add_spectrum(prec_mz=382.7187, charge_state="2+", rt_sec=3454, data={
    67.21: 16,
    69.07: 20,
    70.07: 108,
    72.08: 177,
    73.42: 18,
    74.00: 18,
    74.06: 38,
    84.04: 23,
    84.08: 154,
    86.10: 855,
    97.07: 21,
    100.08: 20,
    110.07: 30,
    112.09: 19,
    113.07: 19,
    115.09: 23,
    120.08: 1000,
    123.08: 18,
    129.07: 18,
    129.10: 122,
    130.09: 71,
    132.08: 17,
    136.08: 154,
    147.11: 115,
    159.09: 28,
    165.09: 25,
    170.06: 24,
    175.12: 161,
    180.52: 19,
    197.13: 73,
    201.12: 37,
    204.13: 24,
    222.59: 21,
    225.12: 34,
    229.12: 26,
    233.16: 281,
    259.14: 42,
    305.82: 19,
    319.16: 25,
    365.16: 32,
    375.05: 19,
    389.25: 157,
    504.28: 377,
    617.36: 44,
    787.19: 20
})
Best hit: FIDKGGK
P(correct): 95%
Elemental formula: C35H57N9O10 | Calculated mass: 763.4228 Da | Precursor error: +0.0 ppm | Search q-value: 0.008 | Order not shown by the fragments: I2-D3
Peak annotations:
84.08,imm. K-NH3
86.10,imm. L/I
120.08,imm. F
129.10,y1-H2O
130.09,y1-NH3
147.11,y1
201.12,ID-CO internal
204.13,y2
229.12,ID internal
233.16,a2
389.25,y4
504.28,b4
617.36,y6

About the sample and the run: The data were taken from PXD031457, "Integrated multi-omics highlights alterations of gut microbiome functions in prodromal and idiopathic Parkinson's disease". Sample details: organism: human gut metagenome; material: feces; clinical group: idiopathic REM sleep behaviour disorder. Peptides were produced with trypsin as the protease. What were the spectra measured on? Q Exactive HF.